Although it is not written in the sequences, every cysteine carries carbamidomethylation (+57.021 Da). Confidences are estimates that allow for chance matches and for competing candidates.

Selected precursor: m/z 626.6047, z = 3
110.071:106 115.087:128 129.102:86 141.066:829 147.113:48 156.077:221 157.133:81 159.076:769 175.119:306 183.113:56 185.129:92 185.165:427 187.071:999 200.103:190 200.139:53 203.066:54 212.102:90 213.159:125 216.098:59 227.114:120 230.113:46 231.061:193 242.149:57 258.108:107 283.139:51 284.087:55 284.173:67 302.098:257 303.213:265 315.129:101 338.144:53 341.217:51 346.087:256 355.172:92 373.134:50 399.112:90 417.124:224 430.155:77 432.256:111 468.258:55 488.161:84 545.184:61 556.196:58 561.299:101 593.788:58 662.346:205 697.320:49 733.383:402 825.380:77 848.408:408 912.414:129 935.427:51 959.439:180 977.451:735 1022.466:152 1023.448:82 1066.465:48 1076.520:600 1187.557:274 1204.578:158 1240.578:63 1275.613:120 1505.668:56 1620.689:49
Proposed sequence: ADADDDAQVEDATEEKR
Confidence: 0.99
Alternative assignments: n/a
Mods: none
Molecular formula: C73H116N22O36
Explained intensity: 66%
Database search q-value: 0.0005
Precursor neutral mass: 1876.792 Da
Order not shown by the fragments: A1-D2
Labelled peaks:
a2: 159.076
y1: 175.119
b2: 187.071
int AQ: 200.103
int DD-28: 203.066
a3: 230.113
int DD: 231.061
b3: 258.108
int DAD: 302.098
y2: 303.213
int DAQ: 315.129
int DDD: 346.087
b4: 373.134
int DADD: 417.124
int DDAQ: 430.155
y3: 432.256
b5: 488.161
y4: 561.299
y10-18^2: 593.788
y5: 662.346
y6: 733.383
y7: 848.408
y8-18: 959.439
y8: 977.451
y9: 1076.520
y10-17: 1187.557
y10: 1204.578
y11: 1275.613
y13: 1505.668
y14: 1620.689

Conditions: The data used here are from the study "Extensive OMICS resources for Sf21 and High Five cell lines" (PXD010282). The study's record names Spodoptera frugiperda and Trichoplusia ni. Sample conditions: strain: Sf21; material: cells; extract: tryptic peptides, high pH reversed-phase prefractionated; method: MaxQuant Andromeda peak list, HCD FTMS. Enzyme: trypsin. Fragments with a clear isotope pattern were recalculated as singly charged ions.